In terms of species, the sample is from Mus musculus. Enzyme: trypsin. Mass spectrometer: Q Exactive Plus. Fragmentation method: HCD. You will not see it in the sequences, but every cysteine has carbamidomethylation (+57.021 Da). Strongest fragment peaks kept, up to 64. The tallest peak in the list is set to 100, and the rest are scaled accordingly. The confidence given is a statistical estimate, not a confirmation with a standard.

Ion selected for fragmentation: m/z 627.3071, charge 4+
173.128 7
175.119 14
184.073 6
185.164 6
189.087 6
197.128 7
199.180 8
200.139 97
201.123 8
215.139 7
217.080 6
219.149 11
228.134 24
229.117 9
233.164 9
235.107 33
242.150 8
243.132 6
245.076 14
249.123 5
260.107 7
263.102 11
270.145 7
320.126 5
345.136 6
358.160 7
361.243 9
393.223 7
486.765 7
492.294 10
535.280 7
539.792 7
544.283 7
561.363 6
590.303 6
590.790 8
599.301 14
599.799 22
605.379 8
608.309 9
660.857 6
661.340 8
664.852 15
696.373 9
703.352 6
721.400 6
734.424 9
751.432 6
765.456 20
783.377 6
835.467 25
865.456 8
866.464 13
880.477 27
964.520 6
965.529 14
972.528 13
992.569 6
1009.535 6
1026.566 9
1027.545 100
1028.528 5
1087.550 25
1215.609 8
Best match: DFTSEQIDEILQN[Deamidated]HTEIVFAR (0.98)
Mods: deamidation on N13 | Formula: C110H168N28O39 | Intensity explained: 32% | Bond coverage: 13 of 20 | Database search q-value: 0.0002 | Source protein: Sodium/potassium-transporting ATPase subunit alpha-3 (Atp1a3, Q6PIC6) | Organism: Mus musculus | Neutral mass: 2505.199 Da | Residues the ladder does not order: D1-F2, T3-S4, E5-E9, F19-A20
Identified fragments: 175.119 y1; 235.107 a2; 263.102 b2; 358.160 int. IDE; 393.223 y3; 486.765 y8++; 492.294 y4; 535.280 y9-H2O++; 544.283 y9++; 599.301 y10-H2O++; 599.799 y10-NH3++; 605.379 y5; 608.309 y10++; 664.852 y11++; 721.400 y12++; 734.424 y6; 835.467 y7; 972.528 y8; 1028.528 y17++; 1087.550 y9; 1215.609 y10